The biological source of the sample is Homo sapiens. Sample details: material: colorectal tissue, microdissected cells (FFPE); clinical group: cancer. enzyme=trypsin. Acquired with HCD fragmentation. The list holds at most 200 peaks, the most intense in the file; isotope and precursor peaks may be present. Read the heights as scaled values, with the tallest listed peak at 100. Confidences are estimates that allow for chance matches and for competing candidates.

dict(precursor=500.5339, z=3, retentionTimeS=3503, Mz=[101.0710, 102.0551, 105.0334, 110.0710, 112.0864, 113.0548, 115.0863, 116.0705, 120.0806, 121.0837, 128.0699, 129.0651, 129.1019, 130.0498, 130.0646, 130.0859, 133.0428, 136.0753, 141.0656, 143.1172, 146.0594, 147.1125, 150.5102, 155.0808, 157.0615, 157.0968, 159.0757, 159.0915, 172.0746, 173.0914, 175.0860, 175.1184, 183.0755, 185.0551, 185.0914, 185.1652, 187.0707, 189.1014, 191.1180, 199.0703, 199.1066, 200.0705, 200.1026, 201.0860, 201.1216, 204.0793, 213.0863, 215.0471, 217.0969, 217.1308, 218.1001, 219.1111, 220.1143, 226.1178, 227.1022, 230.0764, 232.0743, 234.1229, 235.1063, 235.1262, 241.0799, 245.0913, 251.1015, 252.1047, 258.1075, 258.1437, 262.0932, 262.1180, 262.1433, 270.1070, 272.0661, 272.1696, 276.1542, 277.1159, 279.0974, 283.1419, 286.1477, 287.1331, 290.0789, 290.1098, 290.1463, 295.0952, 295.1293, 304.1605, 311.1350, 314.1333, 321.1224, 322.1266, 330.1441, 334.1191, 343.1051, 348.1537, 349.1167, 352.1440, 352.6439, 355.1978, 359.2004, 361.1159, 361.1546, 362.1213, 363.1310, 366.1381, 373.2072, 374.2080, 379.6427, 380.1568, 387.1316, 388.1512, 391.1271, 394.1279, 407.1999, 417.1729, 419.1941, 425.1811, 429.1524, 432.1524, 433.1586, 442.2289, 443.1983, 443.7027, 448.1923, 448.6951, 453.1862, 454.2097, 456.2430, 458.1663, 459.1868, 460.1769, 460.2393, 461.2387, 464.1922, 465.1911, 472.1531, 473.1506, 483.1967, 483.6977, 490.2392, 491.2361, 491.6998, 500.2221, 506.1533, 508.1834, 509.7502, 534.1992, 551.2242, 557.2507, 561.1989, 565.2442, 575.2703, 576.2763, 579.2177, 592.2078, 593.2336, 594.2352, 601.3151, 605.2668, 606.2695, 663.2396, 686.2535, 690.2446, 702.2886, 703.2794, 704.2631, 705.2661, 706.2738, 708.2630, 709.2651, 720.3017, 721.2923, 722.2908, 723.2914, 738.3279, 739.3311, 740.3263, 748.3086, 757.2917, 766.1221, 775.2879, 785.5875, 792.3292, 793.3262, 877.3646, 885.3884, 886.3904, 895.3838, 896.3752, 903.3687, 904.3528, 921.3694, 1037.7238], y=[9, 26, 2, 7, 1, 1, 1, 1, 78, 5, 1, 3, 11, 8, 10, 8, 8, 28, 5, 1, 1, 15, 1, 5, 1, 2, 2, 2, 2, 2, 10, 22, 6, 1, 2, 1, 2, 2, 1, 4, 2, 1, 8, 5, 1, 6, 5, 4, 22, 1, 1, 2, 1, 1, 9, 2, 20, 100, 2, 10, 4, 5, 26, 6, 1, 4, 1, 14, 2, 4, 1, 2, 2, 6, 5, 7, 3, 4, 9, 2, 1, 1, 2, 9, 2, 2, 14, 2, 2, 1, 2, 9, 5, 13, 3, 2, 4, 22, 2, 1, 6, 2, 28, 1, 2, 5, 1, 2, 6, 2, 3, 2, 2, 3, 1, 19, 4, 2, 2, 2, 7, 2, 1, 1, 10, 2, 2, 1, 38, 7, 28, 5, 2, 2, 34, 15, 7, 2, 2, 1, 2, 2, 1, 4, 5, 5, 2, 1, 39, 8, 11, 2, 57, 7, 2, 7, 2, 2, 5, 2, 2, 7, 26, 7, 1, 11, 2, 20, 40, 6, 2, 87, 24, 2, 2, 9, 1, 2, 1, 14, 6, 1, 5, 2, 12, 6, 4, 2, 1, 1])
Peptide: AC[+57.0215]EAFEAQEC[+57.0215]ER 99%
Modified residues: carbamidomethylation on C2 and carbamidomethylation on C10 | Error: -1.2 ppm | Intensity explained: 35% | Protein match: Proline-serine-threonine phosphatase-interacting protein 2 (PSTPIP2, Q9H939) | Protein positions: 212-223 | Organism: Homo sapiens
Assigned peaks: 101.07 [Imm-Q] | 102.06 [Imm-E] | 112.09 [Imm-R-NH3] | 120.08 [Imm-F] | 121.08 [Imm-F 13C] | 133.04 [Imm-C(cam)] | 175.12 [y1] | 204.08 [a2] | 232.07 [b2] | 286.15 [y2-H2O] | 287.13 [y2-NH3] | 304.16 [y2] | 330.14 [int EAF-H2O] | 343.11 [b3-H2O] | 348.15 [int EAF] | 352.14 [y5-H2O^2] | 352.64 [y5-H2O^2 13C] | 361.12 [b3] | 362.12 [b3 13C] | 388.15 [y6-NH3^2] | 419.19 [int AFEA] | 432.15 [b4] | 433.16 [b4 13C] | 464.19 [y3] | 465.19 [y3 13C] | 508.18 [int C[+57.0215]EAF] | 551.22 [a5] | 579.22 [b5] | 593.23 [y4] | 594.24 [y4 13C] | 703.28 [y5-H2O] | 704.26 [y5-NH3] | 705.27 [y5-NH3 13C] | 706.27 [y5-NH3 13C2] | 708.26 [b6] | 709.27 [b6 13C] | 721.29 [y5] | 722.29 [y5 13C] | 723.29 [y5 13C2] | 792.33 [y6] | 793.33 [y6 13C] | 903.37 [y7-H2O] | 921.37 [y7]